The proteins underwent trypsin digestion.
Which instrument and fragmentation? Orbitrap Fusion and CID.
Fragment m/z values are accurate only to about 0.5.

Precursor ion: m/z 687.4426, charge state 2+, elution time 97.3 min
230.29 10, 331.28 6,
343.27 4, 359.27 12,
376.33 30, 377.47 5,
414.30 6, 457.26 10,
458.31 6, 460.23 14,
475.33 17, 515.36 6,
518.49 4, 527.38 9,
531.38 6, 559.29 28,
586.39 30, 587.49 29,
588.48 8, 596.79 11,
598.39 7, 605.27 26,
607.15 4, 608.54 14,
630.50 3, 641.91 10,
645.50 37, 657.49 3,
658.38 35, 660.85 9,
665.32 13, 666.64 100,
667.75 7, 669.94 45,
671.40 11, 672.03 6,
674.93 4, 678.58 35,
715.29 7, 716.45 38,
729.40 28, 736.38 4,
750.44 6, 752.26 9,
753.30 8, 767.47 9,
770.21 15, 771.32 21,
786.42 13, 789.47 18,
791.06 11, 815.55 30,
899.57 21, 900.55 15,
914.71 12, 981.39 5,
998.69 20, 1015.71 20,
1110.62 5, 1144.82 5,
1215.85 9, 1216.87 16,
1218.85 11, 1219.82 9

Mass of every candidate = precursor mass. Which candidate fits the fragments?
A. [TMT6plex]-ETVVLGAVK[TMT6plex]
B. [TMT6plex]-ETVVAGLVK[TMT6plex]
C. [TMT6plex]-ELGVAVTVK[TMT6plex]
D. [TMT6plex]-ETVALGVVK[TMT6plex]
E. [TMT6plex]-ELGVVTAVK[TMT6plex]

Candidate B.

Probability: 99%
Annotated peaks: 376.33 [y(1)]; 475.33 [y(2)]; 645.50 [y(4)]; 716.45 [y(5)]; 815.55 [y(6)]; 914.71 [y(7)]; 1015.71 [y(8)]; 460.23 [b(2)]; 559.29 [b(3)]; 658.38 [b(4)]; 729.40 [b(5)]; 786.42 [b(6)]; 899.57 [b(7)]; 998.69 [b(8)]; 457.26 [y(2)-H2O]; 331.28 [a(1)]; 531.38 [a(3)]; 359.27 [b(1) or y(1)-NH3]; 678.58 [p-H2O^2+]; 377.47 [y(1) M+1]; 900.55 [b(7) M+1]